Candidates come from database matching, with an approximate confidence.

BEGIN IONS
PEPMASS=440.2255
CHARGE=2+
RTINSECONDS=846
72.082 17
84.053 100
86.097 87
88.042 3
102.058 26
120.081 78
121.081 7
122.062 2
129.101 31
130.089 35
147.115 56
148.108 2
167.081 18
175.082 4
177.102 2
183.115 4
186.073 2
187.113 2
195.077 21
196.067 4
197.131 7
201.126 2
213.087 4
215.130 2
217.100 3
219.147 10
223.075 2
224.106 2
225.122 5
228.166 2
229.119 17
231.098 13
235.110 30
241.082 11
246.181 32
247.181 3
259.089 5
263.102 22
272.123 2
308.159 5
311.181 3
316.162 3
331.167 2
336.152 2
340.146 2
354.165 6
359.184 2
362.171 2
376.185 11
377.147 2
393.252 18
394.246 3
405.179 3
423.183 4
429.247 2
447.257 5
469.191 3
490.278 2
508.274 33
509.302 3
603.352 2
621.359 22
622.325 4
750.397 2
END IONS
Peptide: EELDFVK
Match confidence: almost certain
Calculated monoisotopic mass: 878.4385 Da; Precursor mass error: -2.4 ppm; Intensity explained: 71%; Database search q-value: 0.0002; Precursor neutral mass: 878.436 Da; Cleavage: one end was not made by the enzyme; Residues whose order the peaks leave open: none
Fragment ions: L/I immonium at 86.10; F immonium at 120.08; y1+ at 147.12; y1-NH3+ at 130.09; y4+ at 508.27; y2+ at 246.18; y1-H2O+ at 129.10; int. DF-CO at 235.11; a1+ at 102.06; int. DF at 263.10; y5+ at 621.36; y3+ at 393.25; V immonium at 72.08; int. LD at 229.12; a2+ at 231.10; b2-H2O+ at 241.08; int. LDF at 376.19; F immonium M+1 at 121.08; b3-H2O+ at 354.17; b2+ at 259.09; y2+ M+1 at 247.18; y5++ at 311.18; b4-H2O+ at 469.19; int. LD-CO at 201.13; y2-H2O+ at 228.17; y6+ at 750.40; y5-H2O+ at 603.35; int. DFV at 362.17; y4-H2O+ at 490.28

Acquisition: Material from Apis mellifera was analysed. Semen from mature males pooled, sperm pelleted by repeated centrifugation in Hayes solution; trypsin digestion; MudPIT: strong cation exchange then C18 reverse-phase HPLC on Agilent QTOF; 2D PAGE spots on C18 with Agilent ion trap. Proteins were cut into peptides with trypsin.